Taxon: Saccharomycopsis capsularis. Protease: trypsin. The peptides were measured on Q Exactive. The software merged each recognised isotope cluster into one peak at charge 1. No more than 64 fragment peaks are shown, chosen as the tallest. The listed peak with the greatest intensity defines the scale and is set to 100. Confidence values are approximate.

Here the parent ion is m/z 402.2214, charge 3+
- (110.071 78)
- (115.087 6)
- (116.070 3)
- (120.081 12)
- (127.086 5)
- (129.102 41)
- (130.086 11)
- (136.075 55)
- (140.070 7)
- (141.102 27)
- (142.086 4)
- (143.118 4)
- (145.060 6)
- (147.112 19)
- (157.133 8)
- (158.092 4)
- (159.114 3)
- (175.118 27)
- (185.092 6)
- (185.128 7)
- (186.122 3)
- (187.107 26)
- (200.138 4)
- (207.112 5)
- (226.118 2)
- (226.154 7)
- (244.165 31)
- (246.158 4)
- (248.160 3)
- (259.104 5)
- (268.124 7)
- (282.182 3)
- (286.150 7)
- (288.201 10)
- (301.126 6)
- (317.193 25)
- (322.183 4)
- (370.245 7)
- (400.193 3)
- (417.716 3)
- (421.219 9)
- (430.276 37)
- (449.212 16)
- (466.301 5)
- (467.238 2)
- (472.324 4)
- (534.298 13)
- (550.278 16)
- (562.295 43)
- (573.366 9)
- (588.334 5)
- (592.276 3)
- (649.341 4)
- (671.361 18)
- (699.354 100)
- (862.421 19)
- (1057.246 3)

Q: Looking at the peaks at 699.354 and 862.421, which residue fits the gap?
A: Delta = 163.067; match: tyrosine (Y) (residue mass 163.063).

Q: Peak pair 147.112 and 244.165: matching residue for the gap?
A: That is a gap of 97.053, so it matches proline (P) (residue mass 97.053).

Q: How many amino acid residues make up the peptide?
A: 9 amino acid residues.

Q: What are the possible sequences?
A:
#1 REYLHYVPK | 0.99

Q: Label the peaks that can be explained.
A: 147.112 y1 +K | 244.165 y2 +P | 322.183 y5²⁺ +HYV | 286.150 b2 +RE | 449.212 b3 +Y | 562.295 b4 +L | 699.354 b5 +H | 862.421 b6 +Y | 129.102 y1-H2O | 130.086 y1-NH3 | 226.154 y2-H2O | 421.219 a3 | 534.298 a4 | 671.361 a5 | 110.071 immonium H | 136.075 immonium Y